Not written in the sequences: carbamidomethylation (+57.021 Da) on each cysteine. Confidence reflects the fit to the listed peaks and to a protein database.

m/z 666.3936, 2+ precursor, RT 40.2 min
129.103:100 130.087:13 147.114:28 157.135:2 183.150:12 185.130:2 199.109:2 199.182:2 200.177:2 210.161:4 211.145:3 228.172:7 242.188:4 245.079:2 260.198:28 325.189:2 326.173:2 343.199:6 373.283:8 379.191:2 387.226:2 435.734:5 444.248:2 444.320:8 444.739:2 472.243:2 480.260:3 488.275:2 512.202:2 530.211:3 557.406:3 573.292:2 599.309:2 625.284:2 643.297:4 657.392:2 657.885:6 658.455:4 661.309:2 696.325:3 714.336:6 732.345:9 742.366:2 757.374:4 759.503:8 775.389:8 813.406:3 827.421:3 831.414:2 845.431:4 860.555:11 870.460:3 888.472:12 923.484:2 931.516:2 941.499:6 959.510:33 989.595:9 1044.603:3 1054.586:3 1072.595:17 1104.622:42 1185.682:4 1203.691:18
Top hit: KVDETTTLAILK
Conf.: 0.99
PTMs: none | Elemental formula: C59H106N14O20 | Monoisotopic mass: 1330.7708 Da | Precursor error: +1.4 ppm | Matched intensity: 87% | Cleavages seen: 11 of 11 | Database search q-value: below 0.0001 | Protein: Longitudinals lacking protein, isoforms F/I/K/T-like isoform X4 (LOC113498135, A0A7E5VZX1) | Position in protein: 267-278 | Protein's organism: Trichoplusia ni | Residues the ladder does not order: none
Peak labels: y1-H2O (129.10), y1-NH3 (130.09), y1 (147.11), int LA-CO (157.14), int LA (185.13), a2 (200.18), b2-H2O (210.16), b2-NH3 (211.15), b2 (228.17), y2-H2O (242.19), int DE (245.08), y2 (260.20), b3-H2O (325.19), b3-NH3 (326.17), b3 (343.20), y3 (373.28), b7-H2O++ (379.19), int TTLA (387.23), b8-H2O++ (435.73), a4 (444.25), y4 (444.32), b8++ (444.74), b4 (472.24), b9++ (480.26), y5 (557.41), b5 (573.29), parent-H2O++ (657.39), parent-NH3++ (657.89), y6 (658.46), b7-H2O (757.37), y7 (759.50), b7 (775.39), y8 (860.56), b8-H2O (870.46), b8 (888.47), a9 (931.52), b9-H2O (941.50), b9 (959.51), y9 (989.60), a10 (1044.60), b10-H2O (1054.59), b10 (1072.60), y10 (1104.62), b11 (1185.68), y11 (1203.69)

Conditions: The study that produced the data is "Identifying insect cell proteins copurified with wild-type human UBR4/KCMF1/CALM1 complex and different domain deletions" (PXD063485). Species: Trichoplusia ni. Experimental condition: strain: High Five cells; material: purified recombinant human UBR4/KCMF1/CALM1 complex with copurified insect proteins; extract: HisTrap affinity and size-exclusion purification. Protease for the digest: trypsin. Fragmentation was carried out by HCD, with Orbitrap Exploris 480 as the instrument.